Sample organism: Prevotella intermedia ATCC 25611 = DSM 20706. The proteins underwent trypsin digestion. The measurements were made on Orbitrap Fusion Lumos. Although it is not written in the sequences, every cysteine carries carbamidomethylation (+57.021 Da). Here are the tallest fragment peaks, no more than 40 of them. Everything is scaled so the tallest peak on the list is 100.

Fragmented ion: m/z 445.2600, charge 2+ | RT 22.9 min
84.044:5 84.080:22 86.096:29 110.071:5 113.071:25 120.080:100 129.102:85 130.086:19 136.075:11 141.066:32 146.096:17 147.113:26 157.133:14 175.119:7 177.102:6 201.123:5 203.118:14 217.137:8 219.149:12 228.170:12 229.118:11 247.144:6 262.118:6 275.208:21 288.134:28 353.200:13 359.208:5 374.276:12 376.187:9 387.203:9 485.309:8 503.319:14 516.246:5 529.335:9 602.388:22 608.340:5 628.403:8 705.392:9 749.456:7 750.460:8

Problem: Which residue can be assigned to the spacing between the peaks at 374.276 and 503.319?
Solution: Peak-to-peak difference 129.043; matches glutamate (E), residue mass 129.043.

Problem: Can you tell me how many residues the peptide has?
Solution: Peptide length = 8 residues.

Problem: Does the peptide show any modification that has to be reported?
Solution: Yes, record an acetaldehyde adduct on the N-terminus.

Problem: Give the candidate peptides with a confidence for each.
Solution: [Delta:H(2)C(2)]-GGFVEVKK, good

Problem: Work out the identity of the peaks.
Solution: 120.080 [imm F], 129.102 [y1-H2O], 141.066 [b2], 288.134 [b3], 147.113 [y1], 113.071 [a2], 602.388 [y5], 84.080 [imm K-NH3], 275.208 [y2], 130.086 [y1-NH3], 503.319 [y4], 374.276 [y3], 228.170 [internal-VK], 219.149 [internal-FV-CO], 229.118 [internal-VE], 376.187 [internal-FVE], 387.203 [b4], 485.309 [y4-H2O], 749.456 [y6], 247.144 [internal-FV], 84.044 [b1], 359.208 [a4], 516.246 [b5], 201.123 [internal-VE-CO]

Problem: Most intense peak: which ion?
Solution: The peak at m/z 120.080 belongs to imm F, i.e. the immonium ion of phenylalanine.

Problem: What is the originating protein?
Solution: ATP synthase F1 complex delta/epsilon subunit N-terminal domain-containing protein (CTI18_06890, A0A2G8IC20), residues 63 to 70; number of other genes with the same peptide: 5.